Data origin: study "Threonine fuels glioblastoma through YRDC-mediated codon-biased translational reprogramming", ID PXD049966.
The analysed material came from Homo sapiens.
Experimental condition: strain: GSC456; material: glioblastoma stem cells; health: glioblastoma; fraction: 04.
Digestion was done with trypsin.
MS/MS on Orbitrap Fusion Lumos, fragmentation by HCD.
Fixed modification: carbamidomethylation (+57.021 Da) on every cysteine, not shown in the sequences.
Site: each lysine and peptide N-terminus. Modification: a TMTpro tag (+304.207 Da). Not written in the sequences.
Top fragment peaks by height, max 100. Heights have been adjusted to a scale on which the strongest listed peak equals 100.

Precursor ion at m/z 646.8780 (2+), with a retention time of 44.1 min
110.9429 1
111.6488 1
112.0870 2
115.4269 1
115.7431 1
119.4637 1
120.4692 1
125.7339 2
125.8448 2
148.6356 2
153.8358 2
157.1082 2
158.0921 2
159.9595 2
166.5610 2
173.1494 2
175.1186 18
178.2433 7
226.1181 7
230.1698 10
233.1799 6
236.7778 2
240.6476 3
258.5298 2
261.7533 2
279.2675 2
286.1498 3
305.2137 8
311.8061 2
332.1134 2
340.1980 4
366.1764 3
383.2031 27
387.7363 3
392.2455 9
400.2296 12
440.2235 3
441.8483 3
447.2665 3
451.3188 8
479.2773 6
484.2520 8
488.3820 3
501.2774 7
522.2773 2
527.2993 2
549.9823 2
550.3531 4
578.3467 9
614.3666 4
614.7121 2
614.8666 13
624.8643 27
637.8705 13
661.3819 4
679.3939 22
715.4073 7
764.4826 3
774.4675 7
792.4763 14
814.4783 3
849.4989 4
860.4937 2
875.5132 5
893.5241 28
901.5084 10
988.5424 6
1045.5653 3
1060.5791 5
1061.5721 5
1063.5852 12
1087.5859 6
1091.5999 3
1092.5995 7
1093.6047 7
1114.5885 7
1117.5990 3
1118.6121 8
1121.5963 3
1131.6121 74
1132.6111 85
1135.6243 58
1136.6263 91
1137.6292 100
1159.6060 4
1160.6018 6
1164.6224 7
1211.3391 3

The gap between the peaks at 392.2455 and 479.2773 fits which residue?
The gap is 87.0318, which matches serine (S), residue mass 87.0320.

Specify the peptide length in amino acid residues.
Its length is 9 residues.

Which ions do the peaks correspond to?
175.1186 (y1) | 400.2296 (y3) | 501.2774 (y4) | 614.3666 (y5) | 715.4073 (y6) | 814.4783 (y7) | 901.5084 (y8) | 392.2455 (b1) | 479.2773 (b2) | 578.3467 (b3) | 679.3939 (b4) | 792.4763 (b5) | 893.5241 (b6) | 157.1082 (y1-H2O) | 158.0921 (y1-NH3) | 286.1498 (y2-NH3) | 383.2031 (y3-NH3) | 484.2520 (y4-NH3) | 661.3819 (b4-H2O) | 774.4675 (b5-H2O) | 875.5132 (b6-H2O) | 550.3531 (a3) | 764.4826 (a5) | 637.8705 (prec-H2O^2) | 112.0870 (imm(R-NH3)) | 305.2137 (whole tag)

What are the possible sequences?
SSVTITPQR
Confidence: 0.99

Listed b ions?
b1, b2, b3, b4, b5 and b6.